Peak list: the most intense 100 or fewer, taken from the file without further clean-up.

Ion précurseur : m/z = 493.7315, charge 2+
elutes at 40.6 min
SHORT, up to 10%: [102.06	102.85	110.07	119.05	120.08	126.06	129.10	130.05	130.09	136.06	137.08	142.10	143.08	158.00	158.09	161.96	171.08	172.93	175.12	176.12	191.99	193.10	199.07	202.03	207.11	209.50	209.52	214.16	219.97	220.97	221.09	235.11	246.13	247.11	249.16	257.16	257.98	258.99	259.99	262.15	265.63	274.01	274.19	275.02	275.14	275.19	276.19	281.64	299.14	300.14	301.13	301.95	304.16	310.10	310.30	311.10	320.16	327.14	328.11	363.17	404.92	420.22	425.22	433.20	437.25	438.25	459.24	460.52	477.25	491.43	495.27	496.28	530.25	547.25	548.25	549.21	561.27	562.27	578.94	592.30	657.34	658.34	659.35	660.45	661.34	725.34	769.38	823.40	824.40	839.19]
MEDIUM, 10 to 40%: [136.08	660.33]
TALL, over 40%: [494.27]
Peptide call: YYINEER [confident, 99%]
Modified residues: none | Chemical formula: C44H63N11O15 | Mass error: -2.1 ppm | Bonds covered: 6 of 6 | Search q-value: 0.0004 | Residues the ladder does not order: none
Marked peaks: 175.12 = y1 +R | 304.16 = y2 +E | 433.20 = y3 +E | 547.25 = y4 +N | 660.33 = y5 +I | 823.40 = y6 +Y | 327.14 = b2 +YY | 158.09 = y1-NH3 | 299.14 = a2 | 102.06 = imm(E) | 136.08 = imm(Y) | 137.08 = imm(Y) isotope | 176.12 = y1 isotope | 300.14 = a2 isotope | 548.25 = y4 isotope | 661.34 = y5 isotope | 824.40 = y6 isotope

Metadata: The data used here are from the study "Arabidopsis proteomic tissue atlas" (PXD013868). Species: Arabidopsis thaliana. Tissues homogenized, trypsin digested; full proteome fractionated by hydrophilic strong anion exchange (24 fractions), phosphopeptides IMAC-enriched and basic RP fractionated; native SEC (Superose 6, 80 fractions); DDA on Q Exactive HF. Experimental condition: strain: Columbia-0; genotype: wild type. The proteins were cleaved with trypsin. MS instrument: Q Exactive HF | fragmentation: HCD.